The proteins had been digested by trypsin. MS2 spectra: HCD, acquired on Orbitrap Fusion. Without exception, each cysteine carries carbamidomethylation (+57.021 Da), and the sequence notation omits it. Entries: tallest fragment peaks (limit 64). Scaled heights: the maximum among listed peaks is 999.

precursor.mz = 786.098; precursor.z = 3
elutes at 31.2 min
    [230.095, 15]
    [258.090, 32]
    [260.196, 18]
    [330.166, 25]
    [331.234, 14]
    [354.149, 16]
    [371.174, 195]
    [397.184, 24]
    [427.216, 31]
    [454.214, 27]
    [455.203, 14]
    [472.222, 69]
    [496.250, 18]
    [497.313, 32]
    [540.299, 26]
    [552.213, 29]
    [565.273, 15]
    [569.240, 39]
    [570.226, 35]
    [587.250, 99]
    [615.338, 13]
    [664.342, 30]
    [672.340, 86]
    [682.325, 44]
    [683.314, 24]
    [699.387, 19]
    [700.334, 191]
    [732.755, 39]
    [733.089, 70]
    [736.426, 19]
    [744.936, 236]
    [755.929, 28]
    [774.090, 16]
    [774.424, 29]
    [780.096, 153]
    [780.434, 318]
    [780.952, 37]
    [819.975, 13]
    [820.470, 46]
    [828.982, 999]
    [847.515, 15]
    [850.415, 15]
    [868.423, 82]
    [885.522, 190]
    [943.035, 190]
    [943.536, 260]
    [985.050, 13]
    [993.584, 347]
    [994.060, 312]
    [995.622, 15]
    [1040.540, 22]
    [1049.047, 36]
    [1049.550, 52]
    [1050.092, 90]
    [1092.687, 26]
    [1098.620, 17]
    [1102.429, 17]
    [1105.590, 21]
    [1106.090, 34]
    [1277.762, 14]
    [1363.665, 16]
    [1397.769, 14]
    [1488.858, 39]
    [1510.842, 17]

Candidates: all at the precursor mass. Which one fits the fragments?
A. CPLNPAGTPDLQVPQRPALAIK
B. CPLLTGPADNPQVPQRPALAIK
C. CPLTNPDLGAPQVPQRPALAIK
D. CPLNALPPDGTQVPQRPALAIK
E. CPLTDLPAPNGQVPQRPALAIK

The answer is CPLTDLPAPNGQVPQRPALAIK, option E.

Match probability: 0.99
Peaks accounted for: y2 at 260.20, y3 at 331.23, y9^2+ at 497.31, y10 at 1092.69, y12 at 1277.76, y14 at 1488.86, y14^2+ at 744.94, y16^2+ at 828.98, y17^2+ at 885.52, y18^2+ at 943.04, y20^2+ at 1050.09, y21^2+ at 1098.62, y21^3+ at 732.76, b2 at 258.09, b3 at 371.17, b4 at 472.22, b5 at 587.25, b6 at 700.33, b8 at 868.42, b13 at 1363.67, b20^2+ at 1049.05, b21^2+ at 1105.59, y14-NH3^2+ at 736.43, y16-NH3^2+ at 820.47, y19-NH3^2+ at 985.05, b4-H2O at 454.21, b5-H2O at 569.24, b6-H2O at 682.33, b8-H2O at 850.42, b20-NH3^2+ at 1040.54, a2 at 230.10, a6 at 672.34, prec-H2O^3+ at 780.10, int LTD at 330.17, int PNGQ at 397.18, int PLTD at 427.22, int PNGQV at 496.25, int PLTDL at 540.30, int PAPNGQ at 565.27, y21^3+ iso1 at 733.09, prec-H2O^3+ iso1 at 780.43, y18^2+ iso1 at 943.54, b20^2+ iso1 at 1049.55, b21^2+ iso1 at 1106.09